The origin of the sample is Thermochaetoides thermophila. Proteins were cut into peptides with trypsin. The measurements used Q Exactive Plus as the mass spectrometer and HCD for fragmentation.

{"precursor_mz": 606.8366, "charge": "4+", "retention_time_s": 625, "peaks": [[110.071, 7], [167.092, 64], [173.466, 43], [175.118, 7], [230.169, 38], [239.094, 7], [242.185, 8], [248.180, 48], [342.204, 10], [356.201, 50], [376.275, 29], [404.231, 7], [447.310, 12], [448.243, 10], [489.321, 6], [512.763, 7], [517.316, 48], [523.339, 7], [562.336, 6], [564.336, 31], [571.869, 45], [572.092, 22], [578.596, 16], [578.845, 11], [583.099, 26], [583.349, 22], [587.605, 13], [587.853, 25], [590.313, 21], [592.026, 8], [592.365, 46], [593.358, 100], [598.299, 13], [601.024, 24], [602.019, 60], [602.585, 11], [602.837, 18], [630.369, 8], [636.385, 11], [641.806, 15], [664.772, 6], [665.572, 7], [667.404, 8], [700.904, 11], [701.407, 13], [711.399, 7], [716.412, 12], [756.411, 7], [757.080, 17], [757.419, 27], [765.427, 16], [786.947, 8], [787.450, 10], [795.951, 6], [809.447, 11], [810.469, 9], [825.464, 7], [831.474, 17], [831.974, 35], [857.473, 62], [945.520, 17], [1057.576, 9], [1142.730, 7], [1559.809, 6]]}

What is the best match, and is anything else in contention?
(tmt)-SSLH(cam)PSEEEPPK(tmt)TGGK(tmt)
Confidence: 90%
Alternatives: none

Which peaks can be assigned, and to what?
110.07 imm(H)
230.17 intact tag
356.20 b4^2+
376.28 y1
404.23 b2
448.24 b6^2+
489.32 a3
512.76 b7^2+
517.32 b3
523.34 y6^2+
571.87 y7^2+
602.59 precursor-17^4+
602.84 precursor-17^4+ iso1
636.39 y8^2+
641.81 b9^2+
700.90 y9^2+
701.41 y9^2+ iso1
711.40 b4
765.43 y10^2+
857.47 y12^2+
945.52 y13-18^2+
1142.73 y7